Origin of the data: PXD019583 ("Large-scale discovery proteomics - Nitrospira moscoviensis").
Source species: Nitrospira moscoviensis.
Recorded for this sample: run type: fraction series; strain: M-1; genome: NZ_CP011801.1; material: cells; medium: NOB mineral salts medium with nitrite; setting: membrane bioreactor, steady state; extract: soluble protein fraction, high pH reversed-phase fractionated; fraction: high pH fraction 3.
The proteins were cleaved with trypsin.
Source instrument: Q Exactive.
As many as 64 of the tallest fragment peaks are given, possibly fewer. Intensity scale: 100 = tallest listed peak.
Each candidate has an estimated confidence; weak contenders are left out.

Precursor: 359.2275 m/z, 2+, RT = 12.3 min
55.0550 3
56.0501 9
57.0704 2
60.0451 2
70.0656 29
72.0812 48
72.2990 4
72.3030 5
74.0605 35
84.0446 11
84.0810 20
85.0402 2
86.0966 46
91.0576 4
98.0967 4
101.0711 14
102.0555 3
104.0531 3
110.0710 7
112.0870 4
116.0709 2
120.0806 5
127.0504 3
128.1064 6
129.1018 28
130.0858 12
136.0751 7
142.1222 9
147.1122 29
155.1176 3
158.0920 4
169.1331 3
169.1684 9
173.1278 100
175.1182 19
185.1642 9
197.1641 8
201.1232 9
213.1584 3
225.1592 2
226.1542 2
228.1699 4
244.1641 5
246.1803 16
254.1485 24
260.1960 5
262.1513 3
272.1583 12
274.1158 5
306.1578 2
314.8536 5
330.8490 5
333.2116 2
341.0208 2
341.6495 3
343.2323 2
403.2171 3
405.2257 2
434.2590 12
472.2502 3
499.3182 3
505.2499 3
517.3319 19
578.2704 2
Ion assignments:
  147.11 y1
  246.18 y2
  517.33 y5
  201.12 b2
  129.10 y1-H2O
  130.09 y1-NH3
  228.17 y2-H2O
  499.32 y5-H2O
  74.06 a1
  173.13 a2
  185.16 internal LV-CO
  213.16 internal LV
  254.15 internal GTL-H2O
  272.16 internal GTL
  72.08 imm(V)
  84.08 imm(K-NH3)
  86.10 imm(L/I)
Peptide candidates:
1. TVGTLVK | 65%
Observed mass: 716.440 Da